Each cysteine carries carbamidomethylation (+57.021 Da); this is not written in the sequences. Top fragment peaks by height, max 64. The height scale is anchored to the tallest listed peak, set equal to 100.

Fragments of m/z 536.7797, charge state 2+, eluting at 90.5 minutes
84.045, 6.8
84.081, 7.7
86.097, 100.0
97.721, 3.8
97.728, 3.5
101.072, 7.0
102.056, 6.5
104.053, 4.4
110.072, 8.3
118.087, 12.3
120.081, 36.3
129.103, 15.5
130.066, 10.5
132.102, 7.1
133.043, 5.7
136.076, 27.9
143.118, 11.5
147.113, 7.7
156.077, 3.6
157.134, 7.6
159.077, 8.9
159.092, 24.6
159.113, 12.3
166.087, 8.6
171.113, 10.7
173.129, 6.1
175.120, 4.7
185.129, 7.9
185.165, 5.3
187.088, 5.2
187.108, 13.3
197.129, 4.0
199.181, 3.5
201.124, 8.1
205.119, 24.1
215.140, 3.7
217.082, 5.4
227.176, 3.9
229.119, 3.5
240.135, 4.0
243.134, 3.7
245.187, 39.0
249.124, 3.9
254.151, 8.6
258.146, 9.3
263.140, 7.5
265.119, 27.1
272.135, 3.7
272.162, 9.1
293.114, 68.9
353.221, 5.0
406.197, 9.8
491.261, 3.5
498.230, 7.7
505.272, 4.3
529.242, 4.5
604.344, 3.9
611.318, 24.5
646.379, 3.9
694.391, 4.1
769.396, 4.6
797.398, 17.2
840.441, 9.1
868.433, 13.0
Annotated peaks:
| m/z | ion |
|---|---|
| 84.045 | imm. E-18 |
| 86.097 | imm. L/I |
| 102.056 | imm. E |
| 118.087 | y1 |
| 159.092 | imm. W |
| 187.108 | y2-18 |
| 205.119 | y2 |
| 258.146 | y3-18 |
| 272.135 | b2 |
| 498.230 | b4 |
| 611.318 | b5 |
| 769.396 | a6 |
| 797.398 | b6 |
| 840.441 | a7 |
| 868.433 | b7 |
Peptide call: RDPELWASV
How sure: 99%
Mods: none | Calculated monoisotopic mass: 1071.5349 Da | Precursor error: +9.3 ppm | Matched intensity: 37% | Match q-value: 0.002 | Species: Nematostella vectensis | Precursor neutral mass: 1071.545 Da | Order not shown by the fragments: R1-D2, P3-E4

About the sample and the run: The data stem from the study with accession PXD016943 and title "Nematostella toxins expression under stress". The specimen is from Nematostella vectensis. Recorded for this sample: material: whole polyps (3 females pooled); strain: North Carolina population; treatment: control (20 °C, normal conditions). Protein digestion was performed with trypsin. Fragmentation: HCD; instrument: Q Exactive.